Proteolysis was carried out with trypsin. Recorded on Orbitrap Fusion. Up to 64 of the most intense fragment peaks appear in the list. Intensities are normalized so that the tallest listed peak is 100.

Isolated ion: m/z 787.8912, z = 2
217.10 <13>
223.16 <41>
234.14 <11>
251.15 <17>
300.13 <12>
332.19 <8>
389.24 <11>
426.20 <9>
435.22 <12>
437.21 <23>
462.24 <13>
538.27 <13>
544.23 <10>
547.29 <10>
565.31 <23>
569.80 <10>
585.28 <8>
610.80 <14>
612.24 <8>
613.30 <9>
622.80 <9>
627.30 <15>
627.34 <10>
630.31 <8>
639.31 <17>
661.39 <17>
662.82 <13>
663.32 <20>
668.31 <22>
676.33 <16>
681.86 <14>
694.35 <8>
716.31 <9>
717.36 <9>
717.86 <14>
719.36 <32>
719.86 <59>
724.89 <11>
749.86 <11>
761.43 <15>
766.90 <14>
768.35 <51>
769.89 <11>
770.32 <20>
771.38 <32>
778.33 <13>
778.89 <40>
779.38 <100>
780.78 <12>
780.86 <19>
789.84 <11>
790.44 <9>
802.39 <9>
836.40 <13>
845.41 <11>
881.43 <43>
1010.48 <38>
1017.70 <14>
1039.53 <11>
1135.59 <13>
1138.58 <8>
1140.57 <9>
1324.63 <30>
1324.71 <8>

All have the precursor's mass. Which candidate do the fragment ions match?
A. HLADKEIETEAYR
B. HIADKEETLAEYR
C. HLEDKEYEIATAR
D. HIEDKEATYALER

Best fit: A
Matches (b and y ions) = 15 for A, 13 for B, 4 for C and 4 for D.

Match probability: 0.99
Ions assigned:
- 779.38: prec-NH3++
- 768.35: y6
- 881.43: y7
- 223.16: a2
- 778.89: prec-H2O++
- 1010.48: y8
- 719.36: y12++
- 1324.63: y11
- 565.31: b5
- 437.21: b4
- 663.32: y11++ 13C
- 639.31: y5
- 251.15: b2
- 676.33: b6-H2O
- 627.30: y10++
- 610.80: b11-NH3++
- 538.27: y4
- 662.82: y11++
- 569.80: y9++
- 547.29: b5-H2O
- 694.35: b6
- 1138.58: y9